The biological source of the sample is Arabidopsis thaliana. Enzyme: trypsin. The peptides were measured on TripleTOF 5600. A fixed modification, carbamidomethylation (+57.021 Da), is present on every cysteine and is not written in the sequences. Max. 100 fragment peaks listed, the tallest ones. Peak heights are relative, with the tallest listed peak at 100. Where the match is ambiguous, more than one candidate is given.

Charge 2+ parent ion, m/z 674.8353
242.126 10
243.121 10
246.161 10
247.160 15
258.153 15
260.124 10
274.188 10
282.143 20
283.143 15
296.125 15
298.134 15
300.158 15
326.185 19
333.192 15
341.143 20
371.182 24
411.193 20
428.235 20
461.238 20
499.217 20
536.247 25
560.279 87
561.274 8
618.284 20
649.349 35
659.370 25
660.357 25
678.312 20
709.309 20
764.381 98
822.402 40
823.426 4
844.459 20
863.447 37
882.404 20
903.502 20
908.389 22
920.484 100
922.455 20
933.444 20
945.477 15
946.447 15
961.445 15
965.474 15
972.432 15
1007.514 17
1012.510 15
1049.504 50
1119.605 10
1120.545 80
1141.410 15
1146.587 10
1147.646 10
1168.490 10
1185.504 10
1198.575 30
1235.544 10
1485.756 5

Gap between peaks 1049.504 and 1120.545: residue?
Delta = 71.041; match: alanine (A) (residue mass 71.037).

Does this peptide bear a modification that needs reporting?
No, nothing to report.

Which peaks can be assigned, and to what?
y2 (274.188), b3-H2O (282.143), b3 (300.158), b4-H2O (411.193), y5 (649.349), y6 (764.381), y7 (863.447), y8 (920.484), y9 (1049.504), y10 (1120.545)

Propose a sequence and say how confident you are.
EVAEGVDMMIVR
How sure: very high, 99%